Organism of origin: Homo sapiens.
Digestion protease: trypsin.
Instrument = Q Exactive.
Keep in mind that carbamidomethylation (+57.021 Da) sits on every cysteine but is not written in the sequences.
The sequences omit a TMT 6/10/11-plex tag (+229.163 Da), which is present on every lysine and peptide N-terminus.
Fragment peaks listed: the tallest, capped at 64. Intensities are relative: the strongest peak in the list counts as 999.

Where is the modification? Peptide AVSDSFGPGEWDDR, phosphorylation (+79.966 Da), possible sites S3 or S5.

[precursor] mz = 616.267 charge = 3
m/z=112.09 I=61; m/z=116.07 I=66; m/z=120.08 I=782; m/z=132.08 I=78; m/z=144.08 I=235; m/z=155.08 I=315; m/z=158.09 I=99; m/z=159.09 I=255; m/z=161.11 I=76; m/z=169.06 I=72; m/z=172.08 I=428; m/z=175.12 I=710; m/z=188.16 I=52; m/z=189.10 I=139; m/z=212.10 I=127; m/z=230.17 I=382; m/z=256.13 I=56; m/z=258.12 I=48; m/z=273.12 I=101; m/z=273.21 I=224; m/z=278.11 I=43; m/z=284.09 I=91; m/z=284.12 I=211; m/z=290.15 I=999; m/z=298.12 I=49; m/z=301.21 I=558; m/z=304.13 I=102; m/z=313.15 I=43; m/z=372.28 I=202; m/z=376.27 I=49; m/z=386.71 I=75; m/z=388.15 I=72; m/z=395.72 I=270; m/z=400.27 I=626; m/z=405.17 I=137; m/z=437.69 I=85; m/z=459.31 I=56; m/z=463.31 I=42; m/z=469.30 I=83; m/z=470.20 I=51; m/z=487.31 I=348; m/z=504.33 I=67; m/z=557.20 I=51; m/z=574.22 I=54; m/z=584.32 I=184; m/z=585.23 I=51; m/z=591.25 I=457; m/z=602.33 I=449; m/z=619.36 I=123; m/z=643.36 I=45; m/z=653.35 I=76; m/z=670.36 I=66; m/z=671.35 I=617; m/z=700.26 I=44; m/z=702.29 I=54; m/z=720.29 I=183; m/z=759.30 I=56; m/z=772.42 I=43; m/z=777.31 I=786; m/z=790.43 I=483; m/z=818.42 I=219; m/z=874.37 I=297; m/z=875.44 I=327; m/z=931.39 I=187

The modification lies on S5, hence AVSDS[+79.9663]FGPGEWDDR. Fits S5, not S3: b3 at 487.31 and b4 at 602.33.

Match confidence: near certain
Fragment annotation: 290.15: y2, 777.31: y6, 120.08: imm. F, 175.12: y1, 400.27: b2, 671.35: b5-H3PO4, 301.21: b1, 591.25: y4, 602.33: b4, 230.17: intact tag, 487.31: b3, 875.44: b7-H3PO4, 155.08: int. GP, 874.37: y7, 159.09: imm. W, 273.21: a1, 818.42: b6-H3PO4, 284.12: int. PGE, 372.28: a2, 931.39: y8, 584.32: b4-H2O, 720.29: y5, 405.17: y3, 212.10: int. GPG, 273.12: y2-NH3, 158.09: y1-NH3, 437.69: y7(2+), 469.30: b3-H2O, 388.15: y3-NH3, 112.09: imm. R-NH3, 759.30: y6-H2O, 459.31: a3, 702.29: y5-H2O, 574.22: y4-NH3, 470.20: int. PGEW, 585.23: int. PGEWD, 700.26: int. PGEWDD